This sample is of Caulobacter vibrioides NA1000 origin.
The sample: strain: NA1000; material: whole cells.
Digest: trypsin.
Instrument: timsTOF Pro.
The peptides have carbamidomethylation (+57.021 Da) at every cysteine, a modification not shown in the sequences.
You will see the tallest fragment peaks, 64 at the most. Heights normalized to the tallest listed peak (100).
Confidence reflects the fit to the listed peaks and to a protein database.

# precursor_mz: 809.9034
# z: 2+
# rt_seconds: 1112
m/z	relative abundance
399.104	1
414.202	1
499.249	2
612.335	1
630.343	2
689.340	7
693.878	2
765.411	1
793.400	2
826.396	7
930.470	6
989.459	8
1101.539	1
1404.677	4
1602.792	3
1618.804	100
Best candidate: SKAETIYHPVGTCR, 0.60
Neutral mass: 1617.792 Da
Peak labels: 499.249 [b5-H2O] | 612.335 [b6-H2O] | 630.343 [b6] | 689.340 [y6] | 765.411 [a7] | 793.400 [b7] | 826.396 [y7] | 930.470 [b8] | 989.459 [y8] | 1618.804 [parent]